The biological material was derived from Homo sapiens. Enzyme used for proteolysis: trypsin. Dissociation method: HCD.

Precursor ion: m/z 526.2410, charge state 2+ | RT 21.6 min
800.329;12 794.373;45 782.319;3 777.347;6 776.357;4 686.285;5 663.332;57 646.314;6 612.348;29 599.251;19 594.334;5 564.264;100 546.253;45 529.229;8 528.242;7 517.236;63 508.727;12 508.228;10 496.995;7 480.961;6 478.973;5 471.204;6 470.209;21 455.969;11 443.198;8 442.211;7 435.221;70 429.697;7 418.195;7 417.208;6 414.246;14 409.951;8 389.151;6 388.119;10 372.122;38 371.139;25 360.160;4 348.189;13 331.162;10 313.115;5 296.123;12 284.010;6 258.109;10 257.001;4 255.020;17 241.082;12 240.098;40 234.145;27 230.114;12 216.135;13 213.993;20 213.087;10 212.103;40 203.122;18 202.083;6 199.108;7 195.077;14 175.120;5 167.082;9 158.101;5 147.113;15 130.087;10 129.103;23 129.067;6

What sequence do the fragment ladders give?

The neutral mass calculated from the precursor m/z 526.2410 and charge 2+ is 1050.467 Da.

y ladder, starting at 19.018 for water plus a proton, read from the C-terminus:
y1 147.113: +128.095 = K
y2 234.145: +87.032 = S
y3 348.189: +114.044 = N
y4 435.221: +87.032 = S
y5 564.264: +129.043 = E
y6 663.332: +99.068 = V
y7 794.373: +131.041 = M
Beyond the last y ion, up to the whole peptide (MH+): 257.10 = possibly A + W, or C(+57.02) + P, or E + Q

Here is the b series, read from the N-terminus and starting from a proton (1.007):
b2 258.109: +257.102 = possibly A + W, or C(+57.02) + P, or E + Q
b3 389.151: +131.042 = M

What the steps support is {257.102}MVESNSK; they leave the rest open.

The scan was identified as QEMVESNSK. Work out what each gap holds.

QE weighs 257.101, for the gap of 257.102.
The peptide's calculated mass is 1050.465 Da.

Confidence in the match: 0.99
What each peak is: 129.103: y1-H2O; 130.087: y1-NH3; 147.113: y1; 202.083: internal SN; 216.135: y2-H2O; 230.114: a2; 234.145: y2; 240.098: b2-H2O; 241.082: b2-NH3; 258.109: b2; 331.162: y3-NH3; 348.189: y3; 360.160: internal EMV; 371.139: b3-H2O; 372.122: b3-NH3; 389.151: b3; 417.208: y4-H2O; 418.195: y4-NH3; 435.221: y4; 470.209: b4-H2O; 517.236: precursor-H2O++; 546.253: y5-H2O; 564.264: y5; 599.251: b5-H2O; 663.332: y6; 686.285: b6-H2O; 776.357: y7-H2O; 777.347: y7-NH3; 794.373: y7; 800.329: b7-H2O